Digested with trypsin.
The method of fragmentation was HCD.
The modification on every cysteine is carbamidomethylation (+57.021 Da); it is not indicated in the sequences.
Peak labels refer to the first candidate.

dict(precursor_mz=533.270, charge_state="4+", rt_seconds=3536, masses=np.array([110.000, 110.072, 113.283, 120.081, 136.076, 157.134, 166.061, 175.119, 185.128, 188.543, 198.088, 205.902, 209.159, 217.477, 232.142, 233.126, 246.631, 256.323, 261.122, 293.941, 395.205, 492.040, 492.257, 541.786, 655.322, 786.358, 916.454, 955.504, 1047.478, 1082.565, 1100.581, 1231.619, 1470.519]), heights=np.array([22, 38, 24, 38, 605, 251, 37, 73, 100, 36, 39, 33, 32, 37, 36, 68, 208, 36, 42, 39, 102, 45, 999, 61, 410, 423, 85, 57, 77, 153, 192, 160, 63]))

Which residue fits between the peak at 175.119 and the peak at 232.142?
Observed difference: 57.023. Matching residue: glycine (G). Residue mass: 57.021.

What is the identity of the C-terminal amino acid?
Arginine [R].

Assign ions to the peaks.
175.119 y1 | 232.142 y2 | 395.205 y3 | 492.257 y4 | 246.631 y4^2+ | 655.322 y5 | 786.358 y6 | 185.128 b2 | 1100.581 b10 | 1231.619 b11 | 1082.565 b10-H2O | 541.786 b10-H2O^2+ | 157.134 a2 | 261.122 int YP | 110.072 H immonium | 136.076 Y immonium

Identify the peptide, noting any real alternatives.
1) ALISIHSYSQMLMYPYGR, 0.99

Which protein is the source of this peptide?
Carboxypeptidase A5 (CPA5, Q8WXQ8), residues 318 to 335.

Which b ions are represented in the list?
b2, b10 and b11.